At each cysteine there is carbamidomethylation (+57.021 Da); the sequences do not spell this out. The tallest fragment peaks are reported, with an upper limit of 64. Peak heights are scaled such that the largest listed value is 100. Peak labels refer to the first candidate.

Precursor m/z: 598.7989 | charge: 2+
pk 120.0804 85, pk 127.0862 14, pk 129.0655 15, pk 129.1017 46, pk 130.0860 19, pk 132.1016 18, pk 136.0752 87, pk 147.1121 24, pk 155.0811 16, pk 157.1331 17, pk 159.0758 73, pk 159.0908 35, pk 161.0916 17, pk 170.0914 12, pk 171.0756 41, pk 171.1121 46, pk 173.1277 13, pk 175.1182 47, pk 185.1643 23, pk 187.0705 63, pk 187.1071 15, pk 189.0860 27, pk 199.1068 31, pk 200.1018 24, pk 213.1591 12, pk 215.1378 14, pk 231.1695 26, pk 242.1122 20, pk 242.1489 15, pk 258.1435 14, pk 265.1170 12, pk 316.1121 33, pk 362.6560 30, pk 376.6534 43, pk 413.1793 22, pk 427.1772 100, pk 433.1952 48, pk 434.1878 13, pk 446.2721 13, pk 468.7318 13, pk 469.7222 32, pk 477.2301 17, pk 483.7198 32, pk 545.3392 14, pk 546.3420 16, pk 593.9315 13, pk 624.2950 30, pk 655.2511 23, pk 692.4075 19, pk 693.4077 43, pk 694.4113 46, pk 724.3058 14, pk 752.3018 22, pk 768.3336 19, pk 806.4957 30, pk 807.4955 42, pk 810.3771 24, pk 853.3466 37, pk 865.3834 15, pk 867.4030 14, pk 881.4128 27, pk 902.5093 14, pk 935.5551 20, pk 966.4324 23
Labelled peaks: y1 +L 132.1016, y2 +V 231.1695, b2 +TP 199.1068, b7 724.3058, b7^2 362.6560, b8 +E 853.3466, b8^2 427.1772, b9 +L 966.4324, b9^2 483.7198, y2-H2O 213.1591, a2 171.1121
Leading candidate: TPGAMEHELVL (prob. 0.98)
Modified residues: none
Calculated monoisotopic mass: 1195.5907 Da
Bonds covered: 5 of 10
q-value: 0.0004
Cleavage: one end was not made by the enzyme
Residues the ladder does not order: T1-P2, G3-H7

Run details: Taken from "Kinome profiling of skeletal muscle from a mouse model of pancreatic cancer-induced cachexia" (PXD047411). Derived from Mus musculus. Sample conditions: strain: C57BL/6J; material: quadriceps muscle; extract: multiplexed kinase inhibitor bead enrichment. Digested with trypsin. For these measurements the instrument was Q Exactive HF and fragmentation was done by HCD.